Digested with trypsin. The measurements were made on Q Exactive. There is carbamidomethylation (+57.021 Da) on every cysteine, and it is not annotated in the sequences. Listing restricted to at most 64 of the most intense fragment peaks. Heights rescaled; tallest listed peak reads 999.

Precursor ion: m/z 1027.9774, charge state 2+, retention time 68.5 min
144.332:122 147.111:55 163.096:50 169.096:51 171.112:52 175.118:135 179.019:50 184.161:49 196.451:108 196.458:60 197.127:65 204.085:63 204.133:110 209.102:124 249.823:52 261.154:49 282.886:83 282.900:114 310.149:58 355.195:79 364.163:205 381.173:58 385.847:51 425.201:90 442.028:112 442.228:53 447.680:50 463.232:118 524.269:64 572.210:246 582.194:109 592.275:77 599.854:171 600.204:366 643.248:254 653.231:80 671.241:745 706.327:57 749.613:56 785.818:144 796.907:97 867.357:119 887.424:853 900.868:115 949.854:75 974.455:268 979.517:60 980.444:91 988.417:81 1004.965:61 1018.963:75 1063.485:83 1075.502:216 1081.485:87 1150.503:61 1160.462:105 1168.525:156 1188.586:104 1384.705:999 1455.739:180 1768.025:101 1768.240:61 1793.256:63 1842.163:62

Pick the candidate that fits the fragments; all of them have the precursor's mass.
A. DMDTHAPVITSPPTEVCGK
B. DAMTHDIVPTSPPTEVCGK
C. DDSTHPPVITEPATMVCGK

Option: A; peptide: DMDTHAPVITSPPTEVCGK. Matches (b and y ions) = 18 for A, 13 for B and 5 for C.

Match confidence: confident, 99%
Fragment matches: y1 147.11; int(AP) 169.10; int(PV) 197.13; y2 204.13; int(HA) 209.10; int(THA) 310.15; y3 364.16; int(PPTE) 425.20; y4 463.23; int(PPTEV) 524.27; a5 572.21; b5-H2O 582.19; y5 592.28; b5 600.20; a6 643.25; b6-H2O 653.23; b6 671.24; y15 2+ 796.91; b8 867.36; y8 887.42; y9 974.46; b9 980.44; precursor-H2O 2+ 1018.96; b10-H2O 1063.49; y10 1075.50; b10 1081.49; b11-H2O 1150.50; b11 1168.53; y11 1188.59; y13 1384.71; y14 1455.74